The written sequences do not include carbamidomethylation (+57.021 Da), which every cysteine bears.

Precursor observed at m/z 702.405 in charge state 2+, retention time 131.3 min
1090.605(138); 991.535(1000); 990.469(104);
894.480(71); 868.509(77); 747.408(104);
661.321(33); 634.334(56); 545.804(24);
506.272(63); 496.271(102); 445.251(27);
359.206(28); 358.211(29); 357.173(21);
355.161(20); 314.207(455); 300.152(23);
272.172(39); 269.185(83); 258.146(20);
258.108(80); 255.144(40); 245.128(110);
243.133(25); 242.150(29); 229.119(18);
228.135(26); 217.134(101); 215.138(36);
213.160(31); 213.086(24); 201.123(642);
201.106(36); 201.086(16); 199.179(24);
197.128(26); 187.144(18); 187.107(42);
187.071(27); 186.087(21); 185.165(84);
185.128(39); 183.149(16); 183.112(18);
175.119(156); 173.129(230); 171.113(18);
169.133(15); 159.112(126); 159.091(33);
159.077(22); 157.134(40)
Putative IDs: {"SLIVPFLQFSPR": "99%"}
Modifications: none; Chemical formula: C68H106N16O16; Monoisotopic mass: 1402.7973 Da; Share of listed intensity explained: 77%; Bonds covered: 10 of 11; Source protein: Peptidyl-dipeptidase, putative (SPO0414, Q5LWC8); Species: Ruegeria pomeroyi; Precursor neutral mass: 1402.795 Da
Labelled peaks:
* 169.133 = internal-VP-CO
* 173.129 = a2
* 175.119 = y1
* 183.112 = b2-H2O
* 185.165 = internal-IV-CO
* 197.128 = internal-VP
* 201.123 = b2
* 213.160 = internal-IV
* 217.134 = internal-PF-CO
* 242.150 = internal-LQ
* 245.128 = internal-PF
* 255.144 = y2-NH3
* 272.172 = y2
* 314.207 = b3
* 358.211 = internal-PFL
* 359.206 = y3
* 496.271 = y8^2
* 506.272 = y4
* 545.804 = y9^2
* 634.334 = y5
* 747.408 = y6
* 894.480 = y7
* 991.535 = y8
* 1090.605 = y9

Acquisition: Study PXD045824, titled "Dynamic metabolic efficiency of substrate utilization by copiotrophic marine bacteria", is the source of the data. Species listed for the study: Alteromonas macleodii and Ruegeria pomeroyi DSS-3. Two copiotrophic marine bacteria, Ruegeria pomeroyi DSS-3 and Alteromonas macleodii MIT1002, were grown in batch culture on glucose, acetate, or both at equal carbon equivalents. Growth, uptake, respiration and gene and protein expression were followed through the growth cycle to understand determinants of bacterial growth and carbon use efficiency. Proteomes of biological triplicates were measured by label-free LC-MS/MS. Protein digestion was performed with trypsin. Spectra were acquired on Orbitrap Fusion.